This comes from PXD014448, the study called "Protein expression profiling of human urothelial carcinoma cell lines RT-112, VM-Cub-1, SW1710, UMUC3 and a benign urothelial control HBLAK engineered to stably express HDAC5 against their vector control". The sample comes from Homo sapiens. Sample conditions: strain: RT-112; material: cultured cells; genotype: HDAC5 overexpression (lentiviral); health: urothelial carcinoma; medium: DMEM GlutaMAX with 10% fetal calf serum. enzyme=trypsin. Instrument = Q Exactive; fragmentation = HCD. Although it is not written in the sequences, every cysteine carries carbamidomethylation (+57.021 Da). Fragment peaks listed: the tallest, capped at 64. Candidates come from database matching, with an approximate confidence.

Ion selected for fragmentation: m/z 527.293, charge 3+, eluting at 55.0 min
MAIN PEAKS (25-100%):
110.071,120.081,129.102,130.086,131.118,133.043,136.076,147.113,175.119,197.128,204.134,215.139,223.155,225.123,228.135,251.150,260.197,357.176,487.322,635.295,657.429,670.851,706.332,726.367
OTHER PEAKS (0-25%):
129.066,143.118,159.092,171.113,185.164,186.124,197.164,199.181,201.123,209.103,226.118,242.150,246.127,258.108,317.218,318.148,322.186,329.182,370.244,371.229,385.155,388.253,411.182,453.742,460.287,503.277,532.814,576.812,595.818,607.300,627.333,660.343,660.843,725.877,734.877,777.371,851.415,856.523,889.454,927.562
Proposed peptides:
1. ELCLHAAQGLVQLK, 0.99
Modifications: only the fixed ones
Formula: C69H118N20O20S
Calculated mass: 1578.8552 Da
Matched intensity: 43%
Protein: Polypeptide N-acetylgalactosaminyltransferase 3 (GALNT3, Q14435)
Location: 559-572
Measured neutral mass: 1578.857 Da
Order not shown by the fragments: E1-L4, A7-Q8, G9-L10
Matched peaks:
immonium H: 110.071
y1-H2O: 129.102
y1-NH3: 130.086
immonium C(cam): 133.043
y1: 147.113
a2: 215.139
b2-H2O: 225.123
y2: 260.197
int. LHA: 322.186
y3-H2O: 370.244
y3-NH3: 371.229
b3-H2O: 385.155
y3: 388.253
int. CLH: 411.182
y4: 487.322
y10++: 532.814
b5-H2O: 635.295
y6: 657.429
b12++: 660.843
b6-H2O: 706.332
b7-H2O: 777.371
y8: 856.523
y9: 927.562